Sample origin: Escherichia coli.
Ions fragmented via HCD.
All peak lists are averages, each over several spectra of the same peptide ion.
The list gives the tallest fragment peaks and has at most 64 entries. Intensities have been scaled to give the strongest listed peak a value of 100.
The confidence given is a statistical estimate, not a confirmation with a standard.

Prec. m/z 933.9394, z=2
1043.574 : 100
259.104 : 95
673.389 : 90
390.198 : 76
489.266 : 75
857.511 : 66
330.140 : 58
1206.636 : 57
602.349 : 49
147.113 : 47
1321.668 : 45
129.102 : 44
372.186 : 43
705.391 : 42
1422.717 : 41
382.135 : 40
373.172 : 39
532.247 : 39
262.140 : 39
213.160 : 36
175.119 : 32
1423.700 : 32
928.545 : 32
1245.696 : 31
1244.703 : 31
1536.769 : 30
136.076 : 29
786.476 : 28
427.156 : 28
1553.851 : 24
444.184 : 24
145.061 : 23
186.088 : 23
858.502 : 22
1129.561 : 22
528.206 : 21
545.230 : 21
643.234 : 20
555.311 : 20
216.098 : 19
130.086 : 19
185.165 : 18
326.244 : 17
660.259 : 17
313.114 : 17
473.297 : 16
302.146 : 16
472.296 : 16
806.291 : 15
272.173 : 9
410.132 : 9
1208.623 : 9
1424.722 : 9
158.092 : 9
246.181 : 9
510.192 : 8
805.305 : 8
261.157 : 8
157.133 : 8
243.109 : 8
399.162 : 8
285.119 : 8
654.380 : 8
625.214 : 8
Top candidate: SGNAN[Deamidated]TDYN[Deamidated]AAIALVQDK
Conf.: 95%
Alternatives: none in contention
Mods: deamidation on N5 and deamidation on N9; Molecular formula: C78H123N21O32; From protein: Cell division coordinator CpoB (cpoB, P45955); Location: 139-156; Order not fixed by the main ion series: S1-G2
Assignments:
1043.574 : 100 <y(10)+>
259.104 : 95 <b(3)+>
673.389 : 90 <y(6)+>
390.198 : 76 <y(3)+>
489.266 : 75 <y(4)+>
857.511 : 66 <y(8)+>
330.140 : 58 <b(4)+>
1206.636 : 57 <y(11)+>
602.349 : 49 <y(5)+>
147.113 : 47 <y(1)+>
1321.668 : 45 <y(12)+>
129.102 : 44 <y(1)-H2O+>
372.186 : 43 <y(3)-H2O+>
705.391 : 42 <none>
1422.717 : 41 <y(13)+>
382.135 : 40 <none>
373.172 : 39 <y(3)-NH3+>
532.247 : 39 <none>
262.140 : 39 <y(2)+>
213.160 : 36 <internal-LV>
175.119 : 32 <none>
1423.700 : 32 <y(13)+ isotope>
928.545 : 32 <y(9)+>
1245.696 : 31 <none>
1244.703 : 31 <none>
1536.769 : 30 <none>
136.076 : 29 <Imm-Y>
786.476 : 28 <y(7)+>
427.156 : 28 <b(5)-H2O+>
1553.851 : 24 <none>
444.184 : 24 <none>
145.061 : 23 <b(2)+>
186.088 : 23 <internal-NA>
858.502 : 22 <y(8)+ isotope>
1129.561 : 22 <none>
528.206 : 21 <b(6)-H2O+>
545.230 : 21 <none>
643.234 : 20 <b(7)-H2O+>
555.311 : 20 <none>
216.098 : 19 <none>
130.086 : 19 <y(1)-NH3+>
185.165 : 18 <internal-LV-CO>
326.244 : 17 <none>
660.259 : 17 <none>
313.114 : 17 <b(4)-NH3+>
473.297 : 16 <none>
302.146 : 16 <a(4)+>
472.296 : 16 <none>
806.291 : 15 <b(8)-H2O+>
272.173 : 9 <none>
410.132 : 9 <none>
1208.623 : 9 <none>
1424.722 : 9 <y(13)+ 2nd isotope>
158.092 : 9 <internal-NA-CO>
246.181 : 9 <none>
510.192 : 8 <none>
805.305 : 8 <none>
261.157 : 8 <none>
157.133 : 8 <none>
243.109 : 8 <internal-GNA>
399.162 : 8 <none>
285.119 : 8 <none>
654.380 : 8 <none>
625.214 : 8 <none>